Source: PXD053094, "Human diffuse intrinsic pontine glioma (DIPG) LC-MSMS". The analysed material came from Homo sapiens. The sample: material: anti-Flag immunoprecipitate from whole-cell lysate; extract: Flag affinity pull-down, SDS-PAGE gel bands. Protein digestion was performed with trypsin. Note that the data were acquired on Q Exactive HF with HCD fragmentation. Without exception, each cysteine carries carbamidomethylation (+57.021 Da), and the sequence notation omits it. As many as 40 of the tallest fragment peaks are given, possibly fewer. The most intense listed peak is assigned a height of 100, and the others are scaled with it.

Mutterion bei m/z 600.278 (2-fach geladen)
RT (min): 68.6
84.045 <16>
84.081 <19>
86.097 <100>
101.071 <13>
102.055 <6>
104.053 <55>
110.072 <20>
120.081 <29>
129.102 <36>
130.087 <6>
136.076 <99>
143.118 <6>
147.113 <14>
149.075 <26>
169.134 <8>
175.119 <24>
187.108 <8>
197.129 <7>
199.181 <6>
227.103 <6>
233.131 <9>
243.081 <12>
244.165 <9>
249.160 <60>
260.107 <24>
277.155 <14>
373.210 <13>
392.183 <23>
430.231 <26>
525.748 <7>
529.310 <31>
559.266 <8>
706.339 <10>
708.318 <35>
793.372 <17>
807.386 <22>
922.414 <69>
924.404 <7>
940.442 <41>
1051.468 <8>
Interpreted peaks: y1+ +K = 147.113, y3+ +PE = 373.210, y4+ +G = 430.231, y5+ +E = 559.266, y6+ +F = 706.339, y7+ +S = 793.372, y8+ +F = 940.442, b2+ +MQ = 260.107, b8+ = 924.404, y1-H2O+ = 129.102, y1-NH3+ = 130.087, y9-NH3+ = 1051.468, y9-H2O++ = 525.748, b2-NH3+ = 243.081, imm. E-H2O = 84.045, imm. K-NH3 = 84.081, imm. Q = 101.071, imm. E = 102.055, imm. M = 104.053, imm. F = 120.081
Sequences that fit:
  MQFSFEGPEK - 0.99
Modified residues: none | Intensity explained: 39% | Protein match: IQ motif and SEC7 domain-containing protein 1 (IQSEC1, Q6DN90) | Organism: Homo sapiens | Measured neutral mass: 1198.541 Da | Order taken from the database: M1-Q2